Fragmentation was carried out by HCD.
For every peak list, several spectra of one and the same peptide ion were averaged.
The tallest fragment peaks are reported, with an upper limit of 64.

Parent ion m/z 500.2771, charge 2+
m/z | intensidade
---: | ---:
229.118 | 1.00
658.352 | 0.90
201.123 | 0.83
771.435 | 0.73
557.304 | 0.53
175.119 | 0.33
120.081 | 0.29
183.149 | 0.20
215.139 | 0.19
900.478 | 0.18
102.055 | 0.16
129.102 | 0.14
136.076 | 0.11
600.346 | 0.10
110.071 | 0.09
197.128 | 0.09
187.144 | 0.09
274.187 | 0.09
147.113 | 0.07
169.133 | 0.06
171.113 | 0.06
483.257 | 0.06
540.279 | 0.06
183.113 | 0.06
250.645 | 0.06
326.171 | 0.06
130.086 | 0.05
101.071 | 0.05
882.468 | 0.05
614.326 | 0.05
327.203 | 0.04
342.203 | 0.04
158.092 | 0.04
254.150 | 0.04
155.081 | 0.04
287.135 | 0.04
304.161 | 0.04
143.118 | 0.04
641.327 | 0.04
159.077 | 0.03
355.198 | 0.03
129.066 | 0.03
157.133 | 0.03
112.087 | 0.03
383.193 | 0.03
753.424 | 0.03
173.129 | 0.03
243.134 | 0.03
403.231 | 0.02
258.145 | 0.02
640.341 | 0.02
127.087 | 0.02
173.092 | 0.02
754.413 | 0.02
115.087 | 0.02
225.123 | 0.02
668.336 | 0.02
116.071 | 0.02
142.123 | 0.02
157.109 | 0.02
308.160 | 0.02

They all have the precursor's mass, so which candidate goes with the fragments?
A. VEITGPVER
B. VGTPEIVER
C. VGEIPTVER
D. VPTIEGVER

Result: A, VEITGPVER. Per candidate, the matched b and y ions number 10 for A, 6 for B, 4 for C and 5 for D.

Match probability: 99%
Explained peaks: imm E at 102.06 | imm R-NH3 at 112.09 | internal-GP-CO at 127.09 | internal-GP at 155.08 | y1-H2O at 157.11 | y1-NH3 at 158.09 | internal-TG at 159.08 | internal-PV-CO at 169.13 | y1 at 175.12 | internal-IT-CO at 187.14 | internal-PV at 197.13 | a2 at 201.12 | internal-IT at 215.14 | internal-EI-H2O at 225.12 | b2 at 229.12 | internal-EI at 243.13 | y4++ at 250.65 | internal-GPV at 254.15 | y2-NH3 at 287.14 | y2 at 304.16 | internal-PVE-H2O at 308.16 | internal-PVE at 326.17 | b3 at 342.20 | internal-TGPV at 355.20 | internal-GPVE at 383.19 | y3 at 403.23 | y4-NH3 at 483.26 | y5-NH3 at 540.28 | y5 at 557.30 | y6-H2O at 640.34 | y6-NH3 at 641.33 | y6 at 658.35 | y7-H2O at 753.42 | y7-NH3 at 754.41 | y7 at 771.44 | y8-H2O at 882.47 | y8 at 900.48